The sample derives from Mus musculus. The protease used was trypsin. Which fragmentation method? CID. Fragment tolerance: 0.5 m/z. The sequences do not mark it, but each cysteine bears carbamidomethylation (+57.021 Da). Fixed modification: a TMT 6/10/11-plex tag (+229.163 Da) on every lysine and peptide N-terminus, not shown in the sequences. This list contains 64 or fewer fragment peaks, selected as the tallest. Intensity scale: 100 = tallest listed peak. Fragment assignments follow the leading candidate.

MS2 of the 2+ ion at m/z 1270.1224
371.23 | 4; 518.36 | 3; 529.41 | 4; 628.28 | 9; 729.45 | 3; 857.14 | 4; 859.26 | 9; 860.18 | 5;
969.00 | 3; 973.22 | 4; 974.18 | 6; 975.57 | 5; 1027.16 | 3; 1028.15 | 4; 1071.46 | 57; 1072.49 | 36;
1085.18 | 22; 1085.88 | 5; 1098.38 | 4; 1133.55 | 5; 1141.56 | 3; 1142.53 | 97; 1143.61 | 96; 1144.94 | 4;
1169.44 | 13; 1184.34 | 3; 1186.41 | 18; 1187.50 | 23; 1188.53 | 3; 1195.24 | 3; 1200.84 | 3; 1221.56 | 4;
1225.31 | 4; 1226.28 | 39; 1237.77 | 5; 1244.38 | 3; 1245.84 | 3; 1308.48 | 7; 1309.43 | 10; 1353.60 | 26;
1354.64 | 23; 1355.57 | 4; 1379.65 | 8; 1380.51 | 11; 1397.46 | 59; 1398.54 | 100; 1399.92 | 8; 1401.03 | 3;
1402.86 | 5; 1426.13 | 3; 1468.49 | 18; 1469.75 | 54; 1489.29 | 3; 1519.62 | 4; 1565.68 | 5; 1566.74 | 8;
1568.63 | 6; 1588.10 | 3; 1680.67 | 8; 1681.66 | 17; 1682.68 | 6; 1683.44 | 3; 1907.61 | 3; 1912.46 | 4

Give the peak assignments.
y4 = 371.23 | y5 +F = 518.36 | y8 +PED = 859.26 | y9 +D = 974.18 | y11 +PD = 1186.41 | y13 +PN = 1397.46 | y14 +A = 1468.49 | b4 = 628.28 | b5 +T = 729.45 | b8 +QDV = 1071.46 | b9 +A = 1142.53 | b11 +PN = 1353.60 | b13 +PD = 1565.68 | b14 +D = 1680.67 | y13-NH3 = 1380.51 | b10-H2O = 1221.56 | y8+i = 860.18 | b8+i = 1072.49 | b11+i = 1354.64

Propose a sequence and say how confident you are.
AEVVTQDVAPNPDDPEDFPALA
Confidence: 99%
Could also be: nothing close

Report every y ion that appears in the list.
y4, y5, y8, y9, y11, y13 and y14.

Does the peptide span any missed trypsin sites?
There are none.